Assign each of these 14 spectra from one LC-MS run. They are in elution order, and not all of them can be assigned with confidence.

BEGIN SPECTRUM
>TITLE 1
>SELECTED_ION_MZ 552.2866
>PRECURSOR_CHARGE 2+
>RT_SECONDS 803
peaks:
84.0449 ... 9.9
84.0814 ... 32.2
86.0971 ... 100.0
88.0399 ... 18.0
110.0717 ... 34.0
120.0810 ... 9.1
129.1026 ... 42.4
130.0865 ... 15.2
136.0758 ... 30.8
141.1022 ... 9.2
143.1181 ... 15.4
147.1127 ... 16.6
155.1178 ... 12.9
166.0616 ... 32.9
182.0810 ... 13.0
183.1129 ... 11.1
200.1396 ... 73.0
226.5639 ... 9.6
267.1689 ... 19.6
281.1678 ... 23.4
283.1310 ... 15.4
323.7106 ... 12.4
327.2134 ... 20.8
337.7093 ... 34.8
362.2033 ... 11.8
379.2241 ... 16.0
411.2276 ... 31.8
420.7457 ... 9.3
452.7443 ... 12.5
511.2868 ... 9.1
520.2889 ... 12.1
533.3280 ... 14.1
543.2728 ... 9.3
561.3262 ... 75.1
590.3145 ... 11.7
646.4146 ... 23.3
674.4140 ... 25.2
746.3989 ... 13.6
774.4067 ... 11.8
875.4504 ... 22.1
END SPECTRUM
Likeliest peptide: NIEGVVESQK as its M+1 isotope
ID confidence: 40%
Runners-up: N[Deamidated]IEGVVESQK 35%
The extra dalton could be deamidation or an isotope peak.
Assigned peaks (best match): 147.11 y1+, 362.20 y3+, 590.31 y5+, 746.40 y7+, 875.45 y8+, 129.10 y1-H2O+, 130.09 y1-NH3+, 200.14 a2+, 543.27 precursor-NH3++, 84.04 Imm-E-H2O, 84.08 Imm-K-NH3, 86.10 Imm-L/I

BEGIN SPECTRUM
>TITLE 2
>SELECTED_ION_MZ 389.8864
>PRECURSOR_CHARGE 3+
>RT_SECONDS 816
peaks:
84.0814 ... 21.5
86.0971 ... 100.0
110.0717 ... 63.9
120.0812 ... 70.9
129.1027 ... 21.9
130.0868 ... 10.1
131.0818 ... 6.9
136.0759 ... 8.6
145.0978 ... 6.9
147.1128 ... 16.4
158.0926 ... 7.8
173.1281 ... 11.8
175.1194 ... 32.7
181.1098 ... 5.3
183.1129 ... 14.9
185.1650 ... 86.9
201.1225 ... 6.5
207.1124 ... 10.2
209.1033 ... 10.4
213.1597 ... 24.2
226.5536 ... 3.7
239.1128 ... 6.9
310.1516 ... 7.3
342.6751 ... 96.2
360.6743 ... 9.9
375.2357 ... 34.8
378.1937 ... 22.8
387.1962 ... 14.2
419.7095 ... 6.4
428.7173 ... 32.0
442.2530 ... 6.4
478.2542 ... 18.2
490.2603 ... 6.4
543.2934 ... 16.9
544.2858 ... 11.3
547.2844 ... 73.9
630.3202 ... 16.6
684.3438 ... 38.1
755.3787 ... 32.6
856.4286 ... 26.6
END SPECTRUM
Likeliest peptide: VLVTAHGN[Deamidated]SLR
ID confidence: 99%
Runners-up: none in contention
Backbone bonds with an ion: 8 of 10
Assigned peaks: 175.12 y1+, 375.24 y3+, 490.26 y4+, 547.28 y5+, 684.34 y6+, 342.68 y6++, 755.38 y7+, 378.19 y7++, 856.43 y8+, 428.72 y8++, 478.25 y9++, 213.16 b2+, 158.09 y1-NH3+, 419.71 y8-H2O++, 185.17 a2+, 173.13 int VT-CO, 181.11 int AH-CO, 183.11 int VT-H2O, 201.12 int VT, 209.10 int AH, 310.15 int TAH, 86.10 Imm-L/I, 110.07 Imm-H

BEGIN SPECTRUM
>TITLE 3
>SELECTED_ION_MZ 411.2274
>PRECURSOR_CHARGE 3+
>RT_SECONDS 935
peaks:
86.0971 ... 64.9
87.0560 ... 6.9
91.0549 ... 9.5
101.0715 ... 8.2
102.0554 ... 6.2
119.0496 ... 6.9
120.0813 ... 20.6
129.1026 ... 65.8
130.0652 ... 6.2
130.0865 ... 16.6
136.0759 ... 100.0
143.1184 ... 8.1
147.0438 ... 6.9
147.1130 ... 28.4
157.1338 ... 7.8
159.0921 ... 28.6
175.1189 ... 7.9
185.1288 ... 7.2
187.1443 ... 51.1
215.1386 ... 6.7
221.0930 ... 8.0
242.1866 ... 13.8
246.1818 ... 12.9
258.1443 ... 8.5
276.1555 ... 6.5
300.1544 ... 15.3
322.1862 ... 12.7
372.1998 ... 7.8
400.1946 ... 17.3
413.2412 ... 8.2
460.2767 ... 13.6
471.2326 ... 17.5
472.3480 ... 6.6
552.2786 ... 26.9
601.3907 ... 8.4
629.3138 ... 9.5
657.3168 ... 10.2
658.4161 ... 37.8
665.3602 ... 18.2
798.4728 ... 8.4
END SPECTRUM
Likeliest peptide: RNEAWIALEK as its M+2 isotope
ID confidence: 99%
Runners-up: none in contention
Backbone bonds with an ion: 6 of 9
Assigned peaks: 147.11 y1+, 276.16 y2+, 460.28 y4+, 400.19 b3+, 471.23 b4+, 657.32 b5+, 129.10 y1-H2O+, 130.09 y1-NH3+, 258.14 y2-H2O+, 372.20 a3+, 629.31 a5+, 86.10 Imm-L/I, 87.06 Imm-N, 102.06 Imm-E, 159.09 Imm-W

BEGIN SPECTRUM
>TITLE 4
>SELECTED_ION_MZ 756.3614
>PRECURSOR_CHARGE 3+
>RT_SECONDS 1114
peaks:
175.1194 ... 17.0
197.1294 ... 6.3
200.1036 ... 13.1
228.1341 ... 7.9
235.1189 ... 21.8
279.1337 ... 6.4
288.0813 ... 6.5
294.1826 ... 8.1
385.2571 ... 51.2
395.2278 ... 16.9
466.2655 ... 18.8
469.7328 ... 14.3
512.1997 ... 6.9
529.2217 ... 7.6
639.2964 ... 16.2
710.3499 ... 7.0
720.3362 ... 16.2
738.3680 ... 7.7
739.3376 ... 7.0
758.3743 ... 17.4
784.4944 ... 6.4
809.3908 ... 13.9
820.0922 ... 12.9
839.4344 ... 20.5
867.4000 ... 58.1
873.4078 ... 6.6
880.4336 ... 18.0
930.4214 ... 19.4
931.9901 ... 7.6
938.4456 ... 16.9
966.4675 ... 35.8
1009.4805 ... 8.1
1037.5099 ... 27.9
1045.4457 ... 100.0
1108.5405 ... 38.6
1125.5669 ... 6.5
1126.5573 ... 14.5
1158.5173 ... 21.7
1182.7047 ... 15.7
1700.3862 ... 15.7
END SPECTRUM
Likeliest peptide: VEPHAGEFVAAIN[Deamidated]GDYEATFK as its M+1 isotope
ID confidence: 90%
Runners-up: none in contention
Backbone bonds with an ion: 12 of 20
Assigned peaks: 294.18 y2+, 395.23 y3+, 466.27 y4+, 758.37 y6+, 873.41 y7+, 930.42 y8+, 1045.45 y9+, 1158.52 y10+, 720.34 b7+, 867.40 b8+, 966.47 b9+, 1037.51 b10+, 1108.54 b11+, 235.12 int PH, 288.08 int N[Deamidated]GD

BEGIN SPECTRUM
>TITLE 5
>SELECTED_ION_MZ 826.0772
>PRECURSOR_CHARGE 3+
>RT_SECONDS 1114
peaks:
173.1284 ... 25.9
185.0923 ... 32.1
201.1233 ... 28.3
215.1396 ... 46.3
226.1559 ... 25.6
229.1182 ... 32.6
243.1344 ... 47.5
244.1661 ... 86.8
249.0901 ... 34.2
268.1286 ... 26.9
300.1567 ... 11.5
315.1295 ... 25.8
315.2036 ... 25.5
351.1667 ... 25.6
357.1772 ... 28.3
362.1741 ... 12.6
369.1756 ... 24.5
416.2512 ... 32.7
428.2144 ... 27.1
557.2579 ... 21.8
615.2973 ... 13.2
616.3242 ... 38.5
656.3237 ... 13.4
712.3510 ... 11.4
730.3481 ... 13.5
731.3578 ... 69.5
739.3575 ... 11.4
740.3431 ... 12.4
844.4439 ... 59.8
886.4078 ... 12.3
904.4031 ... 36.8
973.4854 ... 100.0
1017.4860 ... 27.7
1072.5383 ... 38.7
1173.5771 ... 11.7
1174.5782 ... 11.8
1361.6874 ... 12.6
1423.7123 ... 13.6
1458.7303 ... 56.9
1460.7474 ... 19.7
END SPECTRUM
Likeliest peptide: IQ[Deamidated]EAEVTMIPSTTVELDAETAPK as its M+2 isotope
ID confidence: 90%
Runners-up: none in contention
Backbone bonds with an ion: 9 of 22
Assigned peaks: 244.17 y2+, 315.20 y3+, 416.25 y4+, 731.36 y7+, 844.44 y8+, 973.49 y9+, 1361.69 y13+, 1458.73 y14+, 243.13 b2+, 226.16 y2-H2O+, 300.16 y6-NH3++, 357.18 y7-H2O++, 215.14 a2+, 173.13 int VT-CO, 185.09 int PS, 201.12 int VT, 229.12 int EV, 615.30 int PSTTVE

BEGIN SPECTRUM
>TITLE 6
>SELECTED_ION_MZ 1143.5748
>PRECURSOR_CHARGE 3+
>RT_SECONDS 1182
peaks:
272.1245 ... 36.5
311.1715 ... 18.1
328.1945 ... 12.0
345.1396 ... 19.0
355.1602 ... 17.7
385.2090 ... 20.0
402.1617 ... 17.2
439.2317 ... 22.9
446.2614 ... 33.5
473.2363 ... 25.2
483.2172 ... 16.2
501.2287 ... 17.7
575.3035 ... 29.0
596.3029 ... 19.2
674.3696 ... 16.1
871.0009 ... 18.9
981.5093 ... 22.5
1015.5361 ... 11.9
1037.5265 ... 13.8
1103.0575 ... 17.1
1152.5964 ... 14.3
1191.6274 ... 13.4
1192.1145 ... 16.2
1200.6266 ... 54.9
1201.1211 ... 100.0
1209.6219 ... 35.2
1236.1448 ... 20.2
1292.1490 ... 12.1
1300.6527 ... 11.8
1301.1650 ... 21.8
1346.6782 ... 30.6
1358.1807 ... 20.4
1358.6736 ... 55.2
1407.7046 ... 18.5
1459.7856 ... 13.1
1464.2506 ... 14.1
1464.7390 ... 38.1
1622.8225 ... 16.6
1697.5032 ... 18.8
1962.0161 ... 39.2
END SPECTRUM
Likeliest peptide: TQDGVLVDEAPVNQPLEYLHGHNNLVEGLEK as its M+1 isotope
ID confidence: 99%
Runners-up: none in contention
Backbone bonds with an ion: 18 of 30
Assigned peaks: 446.26 y4+, 575.30 y5+, 674.37 y6+, 1015.54 y9+, 1152.60 y10+, 1209.62 y11+, 1346.68 y12+, 1459.79 y13+, 1622.82 y14+, 1962.02 y17+, 981.51 y17++, 1200.63 y21++, 1236.14 y22++, 1300.65 y23++, 1358.18 y24++, 1407.70 y25++, 1464.25 y26++, 345.14 b3+, 402.16 b4+, 501.23 b5+, 1191.63 y11-H2O+, 1192.11 y21-NH3++, 1292.15 y23-NH3++, 483.22 b5-H2O+, 596.30 b6-H2O+, 473.24 a5+, 272.12 int DGV, 311.17 int PVN, 385.21 int DGVL, 439.23 int PVNQ, 1201.12 y21++ M+1, 1301.17 y23++ M+1, 1358.67 y24++ M+1

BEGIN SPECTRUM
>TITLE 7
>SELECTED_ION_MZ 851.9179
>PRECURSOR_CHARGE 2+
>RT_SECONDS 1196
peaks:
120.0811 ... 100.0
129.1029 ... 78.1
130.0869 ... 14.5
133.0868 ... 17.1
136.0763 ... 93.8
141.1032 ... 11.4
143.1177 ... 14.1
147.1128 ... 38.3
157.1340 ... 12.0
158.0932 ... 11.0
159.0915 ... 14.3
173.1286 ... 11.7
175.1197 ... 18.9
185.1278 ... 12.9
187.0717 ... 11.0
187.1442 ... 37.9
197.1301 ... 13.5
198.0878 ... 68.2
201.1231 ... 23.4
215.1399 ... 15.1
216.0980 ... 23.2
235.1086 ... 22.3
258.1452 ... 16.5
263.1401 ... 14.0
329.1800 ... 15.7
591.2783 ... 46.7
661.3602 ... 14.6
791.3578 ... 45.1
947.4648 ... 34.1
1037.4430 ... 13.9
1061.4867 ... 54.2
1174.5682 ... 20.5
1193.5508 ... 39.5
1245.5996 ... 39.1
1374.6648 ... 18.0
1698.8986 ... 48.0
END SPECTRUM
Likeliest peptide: GSALQ[Deamidated]ALNGVAEWEEK
ID confidence: 90%
Runners-up: none in contention
Backbone bonds with an ion: 9 of 15
Assigned peaks: 147.11 y1+, 591.28 y4+, 791.36 y6+, 947.46 y8+, 1061.49 y9+, 1174.57 y10+, 1245.60 y11+, 1374.66 y12+, 216.10 b3+, 329.18 b4+, 129.10 y1-H2O+, 130.09 y1-NH3+, 258.15 y2-H2O+, 198.09 b3-H2O+, 157.13 int AL-CO, 185.13 int AL, 159.09 Imm-W

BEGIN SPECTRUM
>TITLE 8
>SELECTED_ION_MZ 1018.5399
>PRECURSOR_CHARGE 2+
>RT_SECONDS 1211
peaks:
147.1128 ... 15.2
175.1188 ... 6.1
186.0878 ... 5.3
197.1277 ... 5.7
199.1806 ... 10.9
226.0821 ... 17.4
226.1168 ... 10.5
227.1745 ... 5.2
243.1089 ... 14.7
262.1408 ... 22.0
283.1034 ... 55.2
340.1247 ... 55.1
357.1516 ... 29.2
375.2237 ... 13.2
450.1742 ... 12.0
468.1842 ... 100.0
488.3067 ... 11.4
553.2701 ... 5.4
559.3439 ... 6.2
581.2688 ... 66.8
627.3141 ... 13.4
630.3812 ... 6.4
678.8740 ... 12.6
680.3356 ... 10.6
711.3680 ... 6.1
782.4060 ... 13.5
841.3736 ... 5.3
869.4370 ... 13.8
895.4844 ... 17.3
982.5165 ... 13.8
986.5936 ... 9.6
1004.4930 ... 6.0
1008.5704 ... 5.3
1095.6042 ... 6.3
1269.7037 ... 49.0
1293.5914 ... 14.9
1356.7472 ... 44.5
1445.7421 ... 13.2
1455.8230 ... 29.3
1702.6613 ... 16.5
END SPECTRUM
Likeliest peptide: no confident match

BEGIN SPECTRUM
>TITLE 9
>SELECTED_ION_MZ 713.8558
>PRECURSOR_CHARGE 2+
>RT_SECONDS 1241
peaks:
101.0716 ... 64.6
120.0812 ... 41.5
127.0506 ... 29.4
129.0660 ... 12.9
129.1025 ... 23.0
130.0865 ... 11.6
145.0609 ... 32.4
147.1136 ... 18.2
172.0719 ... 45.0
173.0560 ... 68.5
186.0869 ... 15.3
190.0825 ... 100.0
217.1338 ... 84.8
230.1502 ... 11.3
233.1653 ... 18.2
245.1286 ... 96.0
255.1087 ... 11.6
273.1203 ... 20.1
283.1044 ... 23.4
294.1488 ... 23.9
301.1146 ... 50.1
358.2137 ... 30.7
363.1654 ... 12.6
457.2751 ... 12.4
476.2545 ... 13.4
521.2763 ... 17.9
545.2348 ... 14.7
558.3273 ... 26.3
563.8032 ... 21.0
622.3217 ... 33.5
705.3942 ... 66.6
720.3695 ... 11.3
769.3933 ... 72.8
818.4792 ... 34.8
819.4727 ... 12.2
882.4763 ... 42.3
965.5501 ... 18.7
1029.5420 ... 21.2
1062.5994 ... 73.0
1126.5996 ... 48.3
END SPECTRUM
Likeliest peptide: N[Deamidated]GQPFIFTNLM[Oxidation]K
ID confidence: 80%
Runners-up: NGQ[Deamidated]PFIFTNLM[Oxidation]K 15%
The peaks do not settle the modification site.
Assigned peaks (best match): 147.11 y1+, 294.15 y2+, 521.28 y4+, 622.32 y5+, 769.39 y6+, 882.48 y7+, 1029.54 y8+, 1126.60 y9+, 563.80 y9++, 173.06 b2+, 301.11 b3+, 545.23 b5+, 129.10 y1-H2O+, 130.09 y1-NH3+, 230.15 y2-CH4SO+, 457.28 y4-CH4SO+, 558.33 y5-CH4SO+, 705.39 y6-CH4SO+, 818.48 y7-CH4SO+, 965.55 y8-CH4SO+, 1062.60 y9-CH4SO+, 283.10 b3-H2O+, 145.06 a2+, 273.12 a3+, 186.09 int GQ, 217.13 int PF-CO, 245.13 int PF, 358.21 int PFI, 363.17 int FTN, 476.25 int IFTN, 720.37 int PFIFTN, 101.07 Imm-Q, 120.08 Imm-F

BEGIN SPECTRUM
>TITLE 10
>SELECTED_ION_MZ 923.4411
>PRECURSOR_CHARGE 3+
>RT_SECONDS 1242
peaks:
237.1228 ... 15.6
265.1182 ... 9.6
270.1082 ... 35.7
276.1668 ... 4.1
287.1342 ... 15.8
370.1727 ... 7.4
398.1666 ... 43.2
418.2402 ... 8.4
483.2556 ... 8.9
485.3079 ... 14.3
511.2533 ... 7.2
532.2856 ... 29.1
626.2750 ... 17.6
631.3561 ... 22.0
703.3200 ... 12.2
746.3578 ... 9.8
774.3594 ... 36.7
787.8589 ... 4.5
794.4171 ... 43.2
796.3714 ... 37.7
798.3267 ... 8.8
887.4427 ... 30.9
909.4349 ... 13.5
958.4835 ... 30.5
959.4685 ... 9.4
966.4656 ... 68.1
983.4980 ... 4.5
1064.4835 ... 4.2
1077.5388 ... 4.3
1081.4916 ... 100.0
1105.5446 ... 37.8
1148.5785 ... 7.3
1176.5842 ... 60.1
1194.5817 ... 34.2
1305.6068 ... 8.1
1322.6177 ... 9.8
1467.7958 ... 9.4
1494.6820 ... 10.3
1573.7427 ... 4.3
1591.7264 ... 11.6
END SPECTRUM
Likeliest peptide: FDGFVHAIAFAPGDQLDGDYVNAATR as its M+1 isotope
ID confidence: 99%
Runners-up: none in contention
Backbone bonds with an ion: 16 of 25
Assigned peaks: 276.17 y2+, 418.24 y4+, 532.29 y5+, 631.36 y6+, 794.42 y7+, 909.43 y8+, 966.47 y9+, 1081.49 y10+, 1194.58 y11+, 1494.68 y14+, 1591.73 y15+, 796.37 y15++, 703.32 b6+, 774.36 b7+, 887.44 b8+, 958.48 b9+, 1105.54 b10+, 1176.58 b11+, 1573.74 b15+, 1305.61 y12-NH3+, 787.86 y15-NH3++, 746.36 a7+, 270.11 int PGD, 398.17 int PGDQ, 511.25 int PGDQL, 626.28 int PGDQLD

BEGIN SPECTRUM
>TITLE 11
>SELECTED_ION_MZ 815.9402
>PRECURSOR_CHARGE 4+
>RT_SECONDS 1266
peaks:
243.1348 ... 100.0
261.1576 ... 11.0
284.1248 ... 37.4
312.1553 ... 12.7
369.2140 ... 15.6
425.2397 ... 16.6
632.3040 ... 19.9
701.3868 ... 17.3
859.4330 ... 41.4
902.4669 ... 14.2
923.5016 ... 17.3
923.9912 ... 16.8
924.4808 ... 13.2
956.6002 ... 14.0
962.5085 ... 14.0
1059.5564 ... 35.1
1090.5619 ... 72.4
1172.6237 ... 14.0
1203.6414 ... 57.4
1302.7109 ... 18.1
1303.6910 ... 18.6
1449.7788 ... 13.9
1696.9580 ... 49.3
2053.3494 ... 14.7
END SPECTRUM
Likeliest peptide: LELSLGGIKDM[Oxidation]AGLPDAIFVIGADHEHIAIK as its M+1 isotope
ID confidence: 60%
Runners-up: none in contention
Assigned peaks: 962.51 y8+, 1090.56 y10+, 1203.64 y11+, 1302.71 y12+, 1449.78 y13+, 923.50 y17++, 243.13 b2+, 425.24 b4-H2O+, 261.16 int IF, 284.12 int PDA

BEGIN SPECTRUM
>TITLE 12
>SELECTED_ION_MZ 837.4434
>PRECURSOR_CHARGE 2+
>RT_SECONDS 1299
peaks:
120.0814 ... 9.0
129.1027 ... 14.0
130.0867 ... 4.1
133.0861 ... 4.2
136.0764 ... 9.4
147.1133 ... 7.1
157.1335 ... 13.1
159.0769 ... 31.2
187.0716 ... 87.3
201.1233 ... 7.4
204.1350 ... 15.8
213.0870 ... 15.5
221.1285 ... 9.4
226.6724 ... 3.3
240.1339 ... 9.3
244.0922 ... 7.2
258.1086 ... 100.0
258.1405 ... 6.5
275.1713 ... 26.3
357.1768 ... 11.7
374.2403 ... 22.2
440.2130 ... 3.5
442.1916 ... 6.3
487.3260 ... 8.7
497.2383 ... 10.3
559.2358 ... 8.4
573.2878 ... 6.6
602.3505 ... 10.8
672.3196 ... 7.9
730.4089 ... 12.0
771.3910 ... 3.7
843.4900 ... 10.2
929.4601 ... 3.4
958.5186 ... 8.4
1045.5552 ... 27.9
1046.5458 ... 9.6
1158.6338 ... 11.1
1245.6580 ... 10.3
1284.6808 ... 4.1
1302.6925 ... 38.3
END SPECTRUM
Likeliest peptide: DAAIGSLSDIQDIVAGK as its M+1 isotope
ID confidence: 99%
Runners-up: none in contention
Backbone bonds with an ion: 15 of 16
Assigned peaks: 147.11 y1+, 204.14 y2+, 275.17 y3+, 374.24 y4+, 487.33 y5+, 602.35 y6+, 730.41 y7+, 843.49 y8+, 958.52 y9+, 1045.56 y10+, 1158.63 y11+, 1245.66 y12+, 1302.69 y13+, 187.07 b2+, 258.11 b3+, 129.10 y1-H2O+, 130.09 y1-NH3+, 1284.68 y13-H2O+, 497.24 b6-H2O+, 159.08 a2+, 201.12 int SL, 244.09 int QD, 357.18 int DIQ

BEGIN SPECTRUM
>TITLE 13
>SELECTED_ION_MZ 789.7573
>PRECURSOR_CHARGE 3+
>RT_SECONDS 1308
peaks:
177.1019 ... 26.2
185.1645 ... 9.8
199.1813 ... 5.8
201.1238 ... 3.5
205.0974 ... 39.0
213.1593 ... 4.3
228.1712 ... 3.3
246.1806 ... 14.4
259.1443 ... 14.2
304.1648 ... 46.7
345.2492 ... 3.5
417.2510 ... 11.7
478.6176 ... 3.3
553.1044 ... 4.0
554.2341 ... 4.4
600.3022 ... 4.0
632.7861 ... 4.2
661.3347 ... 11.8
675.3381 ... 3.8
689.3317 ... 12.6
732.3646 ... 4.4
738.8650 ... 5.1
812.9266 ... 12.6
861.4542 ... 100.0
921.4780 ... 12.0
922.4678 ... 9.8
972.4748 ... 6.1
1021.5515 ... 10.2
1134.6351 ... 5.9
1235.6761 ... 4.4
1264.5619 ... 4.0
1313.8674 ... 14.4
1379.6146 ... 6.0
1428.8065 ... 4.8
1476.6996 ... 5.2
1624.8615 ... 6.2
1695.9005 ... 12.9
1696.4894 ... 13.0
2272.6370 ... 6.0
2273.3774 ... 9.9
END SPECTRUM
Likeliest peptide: GFVLIDPPYELKEDYELVVK as its M+1 isotope
ID confidence: 90%
Runners-up: none in contention
Backbone bonds with an ion: 8 of 19
Assigned peaks: 246.18 y2+, 345.25 y3+, 1235.68 y10+, 1624.86 y13+, 812.93 y13++, 861.45 y14++, 205.10 b2+, 304.16 b3+, 417.25 b4+, 228.17 y2-H2O+, 177.10 a2+, 185.16 int VL-CO, 213.16 int VL, 600.30 int PPYEL

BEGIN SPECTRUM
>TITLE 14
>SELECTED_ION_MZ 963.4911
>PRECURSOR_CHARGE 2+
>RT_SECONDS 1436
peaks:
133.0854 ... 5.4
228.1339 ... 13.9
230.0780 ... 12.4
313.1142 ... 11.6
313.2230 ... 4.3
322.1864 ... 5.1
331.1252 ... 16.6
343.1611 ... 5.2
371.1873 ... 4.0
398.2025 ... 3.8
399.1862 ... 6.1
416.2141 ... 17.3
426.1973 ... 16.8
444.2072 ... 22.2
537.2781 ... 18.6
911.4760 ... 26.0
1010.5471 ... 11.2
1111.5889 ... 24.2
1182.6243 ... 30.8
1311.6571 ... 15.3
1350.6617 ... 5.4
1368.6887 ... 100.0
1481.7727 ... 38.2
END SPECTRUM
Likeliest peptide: TDGGLIGEATVNFISQFR as its M+1 isotope
ID confidence: 99%
Runners-up: none in contention
Backbone bonds with an ion: 10 of 17
Assigned peaks: 322.19 y2+, 537.28 y4+, 911.48 y7+, 1010.55 y8+, 1111.59 y9+, 1182.62 y10+, 1311.66 y11+, 1368.69 y12+, 1481.77 y13+, 331.13 b4+, 444.21 b5+, 313.11 b4-H2O+, 426.20 b5-H2O+, 416.21 a5+, 228.13 int GGL, 230.08 int DGG, 343.16 int DGGL

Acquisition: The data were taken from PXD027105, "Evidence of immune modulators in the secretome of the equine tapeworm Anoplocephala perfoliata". Adult equine tapeworms were maintained in vitro and their secretome was fractionated by size exclusion chromatography into extracellular vesicles (EVs) and EV-depleted excretory-secretory products (ESP). Proteomics profiled whole EVs, trypsin-shaved EV surface proteins and EV-depleted ESP to identify putative immune modulators, searched against a new de novo transcriptome. The sample: organism: Anoplocephala perfoliata; material: excretory-secretory products (culture supernatant of adult worms); medium: supplemented DMEM; time: 5 h in vitro maintenance. Digestion of the proteins employed trypsin. Acquisition instrument: Q Exactive HF.